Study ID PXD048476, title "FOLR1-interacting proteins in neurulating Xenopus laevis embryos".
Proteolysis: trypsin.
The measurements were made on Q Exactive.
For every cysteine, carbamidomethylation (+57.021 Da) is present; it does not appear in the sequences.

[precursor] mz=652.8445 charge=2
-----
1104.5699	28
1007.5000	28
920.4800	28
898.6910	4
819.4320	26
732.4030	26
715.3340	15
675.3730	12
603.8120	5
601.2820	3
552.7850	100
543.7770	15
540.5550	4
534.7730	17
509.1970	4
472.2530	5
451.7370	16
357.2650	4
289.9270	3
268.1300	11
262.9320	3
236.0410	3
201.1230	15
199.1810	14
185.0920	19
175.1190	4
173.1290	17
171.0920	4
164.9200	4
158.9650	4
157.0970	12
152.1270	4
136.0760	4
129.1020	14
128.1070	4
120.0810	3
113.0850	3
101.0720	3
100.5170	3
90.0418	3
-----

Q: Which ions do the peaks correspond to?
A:
175.1190	y1
675.3730	y6
732.4030	y7
819.4320	y8
920.4800	y9
1007.5000	y10
1104.5699	y11
552.7850	y11 2+
201.1230	b2
451.7370	y9-H2O 2+
543.7770	y11-H2O 2+
173.1290	a2
157.0970	internal PS-CO
185.0920	internal PS
101.0720	immonium Q

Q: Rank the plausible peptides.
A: VTPSTSGSTAQLR
Match confidence: high, 99%

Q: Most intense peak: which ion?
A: It is y11 2+ at m/z 552.7850: the last 11 residues (PSTSGSTAQLR), charge 2+.

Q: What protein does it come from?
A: Ig-like domain-containing protein (XELAEV_18007143mg, A0A974E045), residues 91 to 103 (shared; other genes: 5).

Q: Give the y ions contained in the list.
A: y1, y6, y7, y8, y9, y10 and y11.

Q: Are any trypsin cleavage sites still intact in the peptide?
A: Count: 0.